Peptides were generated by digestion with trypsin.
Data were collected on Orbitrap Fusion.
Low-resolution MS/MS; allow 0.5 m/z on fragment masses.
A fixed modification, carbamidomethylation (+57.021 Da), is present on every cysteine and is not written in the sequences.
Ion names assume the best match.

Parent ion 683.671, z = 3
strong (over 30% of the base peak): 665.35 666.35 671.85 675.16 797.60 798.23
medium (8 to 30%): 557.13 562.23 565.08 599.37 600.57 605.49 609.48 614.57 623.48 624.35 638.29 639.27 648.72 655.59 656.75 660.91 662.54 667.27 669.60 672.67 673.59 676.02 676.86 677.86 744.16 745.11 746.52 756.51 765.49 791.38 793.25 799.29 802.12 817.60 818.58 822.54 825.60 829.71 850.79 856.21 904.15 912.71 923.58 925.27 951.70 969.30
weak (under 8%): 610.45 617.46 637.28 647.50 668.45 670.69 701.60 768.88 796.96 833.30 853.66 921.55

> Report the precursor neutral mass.
It is 2047.991 Da, since (m/z − 1.00728) × 3 gives that value.

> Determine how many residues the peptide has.
Number of residues: 18.

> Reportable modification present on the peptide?
Yes, as follows: oxidation on M6.

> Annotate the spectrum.
y10^2+ 599.37
b11^2+ 614.57
y6 675.16
y6 isotope 676.02
b13^2+ 745.11
y7 822.54
y8 921.55
b16^2+ 923.58

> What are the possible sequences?
DKETGM[Oxidation]SSLYVFNPIFGK
Conf.: secure
Could also be: none found